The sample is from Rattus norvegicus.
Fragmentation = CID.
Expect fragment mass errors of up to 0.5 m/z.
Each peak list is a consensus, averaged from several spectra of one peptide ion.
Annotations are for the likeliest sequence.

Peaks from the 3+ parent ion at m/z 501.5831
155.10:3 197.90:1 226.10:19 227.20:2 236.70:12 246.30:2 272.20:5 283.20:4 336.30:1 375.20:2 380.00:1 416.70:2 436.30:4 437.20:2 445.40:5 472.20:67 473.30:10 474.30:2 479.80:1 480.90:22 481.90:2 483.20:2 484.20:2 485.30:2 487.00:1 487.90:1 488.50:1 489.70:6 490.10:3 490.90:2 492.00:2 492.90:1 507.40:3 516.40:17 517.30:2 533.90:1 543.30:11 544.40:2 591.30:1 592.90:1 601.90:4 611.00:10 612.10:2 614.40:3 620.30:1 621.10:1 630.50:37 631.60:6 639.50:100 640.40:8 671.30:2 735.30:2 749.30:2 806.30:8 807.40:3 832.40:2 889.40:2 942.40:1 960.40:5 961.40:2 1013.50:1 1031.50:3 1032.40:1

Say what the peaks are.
{"y2 +AR": 246.30, "y4 +PE": 472.20, "y4++": 236.70, "y5 +A": 543.30, "y5++": 272.20, "y6 +A": 614.40, "y7 +G": 671.30, "y14++": 611.00, "y15++ +G": 639.50, "b2 +GP": 155.10, "b3 +A": 226.10, "b4 +G": 283.20, "b11": 832.40, "b11++": 416.70, "b12 +G": 889.40, "b12++": 445.40, "b13 +A": 960.40, "b13++": 480.90, "b14 +A": 1031.50, "b14++": 516.40, "y14-H2O++": 601.90, "y15-H2O++": 630.50, "b12-H2O++": 436.30, "b14-H2O++": 507.40, "y4 M+1": 473.30, "y5 M+1": 544.40, "b13 M+1": 961.40, "b14 M+1": 1032.40}

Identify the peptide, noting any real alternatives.
1. GPAGPGPGPGSGAAPEAR: 0.99

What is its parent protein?
Disks large-associated protein 3 (Dlgap3, P97838), residues 145 to 162.

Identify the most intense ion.
The m/z 639.50 peak is y15++, meaning the last 15 residues (GPGPGPGSGAAPEAR), charge 2+.